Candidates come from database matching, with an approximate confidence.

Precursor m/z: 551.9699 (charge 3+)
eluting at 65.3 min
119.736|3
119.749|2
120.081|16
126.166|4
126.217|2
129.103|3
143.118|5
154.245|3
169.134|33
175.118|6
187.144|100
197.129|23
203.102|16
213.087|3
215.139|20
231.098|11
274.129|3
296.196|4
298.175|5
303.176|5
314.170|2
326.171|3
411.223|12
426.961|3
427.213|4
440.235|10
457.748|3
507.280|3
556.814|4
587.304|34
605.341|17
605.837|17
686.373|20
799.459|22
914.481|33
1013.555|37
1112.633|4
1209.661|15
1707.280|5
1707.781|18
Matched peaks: {"y1": 175.118, "y2": 303.176, "y3": 440.235, "y4": 587.304, "y5": 686.373, "y6": 799.459, "y7": 914.481, "y7(2+)": 457.748, "y8": 1013.555, "y8(2+)": 507.280, "y9": 1112.633, "y9(2+)": 556.814, "y10": 1209.661, "y10(2+)": 605.341, "b2": 215.139, "b2-H2O": 197.129, "b3-H2O": 298.175, "b4-H2O": 427.213, "a2": 187.144, "TE-CO internal": 203.102, "TE-H2O internal": 213.087, "TE internal": 231.098, "PVV internal": 296.196, "VVD internal": 314.170, "EPV internal": 326.171, "PVVD internal": 411.223, "Imm-F": 120.081, "y10(2+)+i": 605.837}
Possible peptides:
- TLTEPVVDLVFHQR	99%
Formula: C75H120N20O22 | Matched intensity: 84% | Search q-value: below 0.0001 | Species: Drosophila melanogaster | Precursor neutral mass: 1652.888 Da

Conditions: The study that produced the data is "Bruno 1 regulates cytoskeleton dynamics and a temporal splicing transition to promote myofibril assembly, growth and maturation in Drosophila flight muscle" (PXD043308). Source organism: Drosophila melanogaster. Sample details: material: flight muscle. Protease used: trypsin. Acquisition: HCD on Q Exactive HF.